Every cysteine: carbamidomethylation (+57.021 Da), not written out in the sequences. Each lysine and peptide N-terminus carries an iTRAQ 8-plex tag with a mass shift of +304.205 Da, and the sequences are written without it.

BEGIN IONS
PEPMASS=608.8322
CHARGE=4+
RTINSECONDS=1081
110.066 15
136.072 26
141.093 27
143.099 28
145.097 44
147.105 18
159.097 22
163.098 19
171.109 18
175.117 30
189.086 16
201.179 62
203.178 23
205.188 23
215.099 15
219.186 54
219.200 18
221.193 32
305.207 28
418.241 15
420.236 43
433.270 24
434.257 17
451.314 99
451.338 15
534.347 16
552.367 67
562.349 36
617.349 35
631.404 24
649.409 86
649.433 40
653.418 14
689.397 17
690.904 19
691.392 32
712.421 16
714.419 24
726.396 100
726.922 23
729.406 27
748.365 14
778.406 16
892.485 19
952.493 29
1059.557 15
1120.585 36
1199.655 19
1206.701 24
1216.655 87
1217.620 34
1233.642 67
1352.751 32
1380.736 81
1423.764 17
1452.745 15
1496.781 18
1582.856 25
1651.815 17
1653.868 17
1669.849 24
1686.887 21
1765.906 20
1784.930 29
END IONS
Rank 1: DSTSTRPAIFAMSNPTK (almost certain, 99%)
Molecular formula: C91[13C]14H174N28[15N]2O33S; Monoisotopic mass: 2431.2991 Da; Precursor error: +0.3 ppm; Share of listed intensity explained: 40%; Backbone bonds with an ion: 10 of 16; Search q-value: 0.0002; Observed mass: 2431.300 Da; Residues whose order the peaks leave open: S2-R6, P7-A8, M12-S13
Peak labels:
y1+ +K: 451.314
y2+ +T: 552.367
y3+ +P: 649.409
y8+: 1199.655
b1+ +D: 420.236
b6+: 952.493
b8+ +PA: 1120.585
b9++ +I: 617.349
b10+ +F: 1380.736
b11++ +A: 726.396
b13+ +MS: 1669.849
y2-H2O+: 534.347
y3-H2O+: 631.404
b9-NH3+: 1216.655
b13-H2O+: 1651.815
b14-H2O+: 1765.906

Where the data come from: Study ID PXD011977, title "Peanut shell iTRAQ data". The analysed material came from Arachis hypogaea. Experimental condition: run type: fraction series; material: shell; extract: high-pH reversed-phase peptide fraction; itraq channels: mixed treatment conditions. The sample was digested using trypsin. Instrument of acquisition: TripleTOF 5600.